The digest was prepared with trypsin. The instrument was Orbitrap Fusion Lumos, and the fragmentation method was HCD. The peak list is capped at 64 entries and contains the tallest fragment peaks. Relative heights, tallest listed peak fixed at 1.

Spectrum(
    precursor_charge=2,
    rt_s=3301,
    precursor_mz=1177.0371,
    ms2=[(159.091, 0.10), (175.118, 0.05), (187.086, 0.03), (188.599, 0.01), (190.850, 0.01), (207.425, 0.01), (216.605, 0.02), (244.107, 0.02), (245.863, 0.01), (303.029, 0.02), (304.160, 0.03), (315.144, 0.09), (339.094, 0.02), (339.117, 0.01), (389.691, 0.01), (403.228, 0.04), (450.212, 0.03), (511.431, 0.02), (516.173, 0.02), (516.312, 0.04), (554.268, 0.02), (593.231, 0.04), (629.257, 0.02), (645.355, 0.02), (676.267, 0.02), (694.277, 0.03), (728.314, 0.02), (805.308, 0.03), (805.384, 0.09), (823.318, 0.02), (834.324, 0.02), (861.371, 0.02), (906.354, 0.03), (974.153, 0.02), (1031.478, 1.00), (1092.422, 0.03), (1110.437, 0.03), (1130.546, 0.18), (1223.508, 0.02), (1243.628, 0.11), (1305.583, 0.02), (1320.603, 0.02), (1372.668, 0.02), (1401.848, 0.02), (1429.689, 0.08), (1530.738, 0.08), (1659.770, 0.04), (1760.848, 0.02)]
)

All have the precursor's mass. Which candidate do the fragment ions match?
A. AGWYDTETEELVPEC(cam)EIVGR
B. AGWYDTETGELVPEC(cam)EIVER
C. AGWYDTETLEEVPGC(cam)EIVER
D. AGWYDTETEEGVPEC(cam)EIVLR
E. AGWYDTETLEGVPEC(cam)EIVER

B fits best. A count of matched b and y ions gives 9 for A, 19 for B, 14 for C, 9 for D and 17 for E.

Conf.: 99%
Annotated peaks: Imm-W = 159.091, y1 = 175.118, int. GW = 244.107, y2 = 304.160, b3 = 315.144, y3 = 403.228, int. PEC(cam)E = 516.173, y4 = 516.312, b5 = 593.231, int. PEC(cam)EI = 629.257, y5 = 645.355, b6-H2O = 676.267, b6 = 694.277, b7-H2O = 805.308, y6 = 805.384, b7 = 823.318, b8-H2O = 906.354, y8 = 1031.478, b10-H2O = 1092.422, b10 = 1110.437, y9 = 1130.546, b11 = 1223.508, y10 = 1243.628, y11 = 1372.668, y12 = 1429.689, y13 = 1530.738, y14 = 1659.770